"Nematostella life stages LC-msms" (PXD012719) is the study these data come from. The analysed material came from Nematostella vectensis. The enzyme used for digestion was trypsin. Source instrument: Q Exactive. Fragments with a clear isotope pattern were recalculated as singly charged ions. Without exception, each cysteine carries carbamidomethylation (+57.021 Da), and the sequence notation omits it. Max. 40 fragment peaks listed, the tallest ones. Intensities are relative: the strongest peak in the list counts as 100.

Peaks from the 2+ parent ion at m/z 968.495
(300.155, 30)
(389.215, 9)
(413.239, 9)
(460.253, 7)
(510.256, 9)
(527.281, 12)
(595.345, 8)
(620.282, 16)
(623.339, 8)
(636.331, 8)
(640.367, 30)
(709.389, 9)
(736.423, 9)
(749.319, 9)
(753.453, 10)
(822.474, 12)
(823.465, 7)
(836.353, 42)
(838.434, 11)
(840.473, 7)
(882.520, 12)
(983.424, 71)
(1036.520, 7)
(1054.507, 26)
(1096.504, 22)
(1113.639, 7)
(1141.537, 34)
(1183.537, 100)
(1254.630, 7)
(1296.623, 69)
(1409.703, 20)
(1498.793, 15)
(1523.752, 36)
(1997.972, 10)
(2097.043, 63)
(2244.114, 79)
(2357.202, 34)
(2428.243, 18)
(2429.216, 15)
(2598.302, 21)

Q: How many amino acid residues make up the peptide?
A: The peptide has 17 residues.

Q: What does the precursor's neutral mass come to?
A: In daltons, 1934.975, from (m/z − 1.00728) × 2.

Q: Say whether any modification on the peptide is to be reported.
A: Nope.

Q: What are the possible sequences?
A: AEVINLLSLFSECANQK
Posterior probability: 0.99

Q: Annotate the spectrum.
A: y3 (389.215), y4 (460.253), y5 (620.282), y6 (749.319), y7 (836.353), y8 (983.424), y9 (1096.504), y10 (1183.537), y11 (1296.623), y12 (1409.703), y13 (1523.752), b3 (300.155), b4 (413.239), b5 (527.281), b6 (640.367), b7 (753.453), b8 (840.473), b5-NH3 (510.256), b6-NH3 (623.339), b7-NH3 (736.423), b8-H2O (822.474), b8-NH3 (823.465)

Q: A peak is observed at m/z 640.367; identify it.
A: The identity of the m/z 640.367 peak is b6: the first 6 residues (AEVINL), charge 1+.